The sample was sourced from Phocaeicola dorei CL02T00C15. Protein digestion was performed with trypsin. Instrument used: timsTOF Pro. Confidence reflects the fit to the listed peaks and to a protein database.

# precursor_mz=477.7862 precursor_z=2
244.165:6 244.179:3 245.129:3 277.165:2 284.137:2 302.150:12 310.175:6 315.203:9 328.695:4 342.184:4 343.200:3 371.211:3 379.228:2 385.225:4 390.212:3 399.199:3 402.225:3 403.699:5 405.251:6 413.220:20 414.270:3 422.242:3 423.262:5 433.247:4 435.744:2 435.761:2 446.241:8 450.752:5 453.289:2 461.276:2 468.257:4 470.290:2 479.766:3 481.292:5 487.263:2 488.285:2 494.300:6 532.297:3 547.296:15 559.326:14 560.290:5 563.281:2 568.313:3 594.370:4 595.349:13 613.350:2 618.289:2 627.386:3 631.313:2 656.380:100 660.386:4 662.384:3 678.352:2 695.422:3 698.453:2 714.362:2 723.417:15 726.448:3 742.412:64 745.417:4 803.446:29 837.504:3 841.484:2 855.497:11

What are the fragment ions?
310.175 = y2, 405.251 = y3-H2O, 423.262 = y3, 433.247 = int. IFTA, 461.276 = b4, 494.300 = y4, 595.349 = y5, 627.386 = b6-H2O, 742.412 = y6, 855.497 = y7

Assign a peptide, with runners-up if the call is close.
VIFTAIYK
Assignment confidence: near certain, 99%

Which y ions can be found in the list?
y2, y3, y4, y5, y6 and y7.

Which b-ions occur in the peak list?
b4.

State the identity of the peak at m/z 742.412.
Identity of m/z 742.412: y6 - the last 6 residues (FTAIYK), charge 1+.

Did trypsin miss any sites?
No.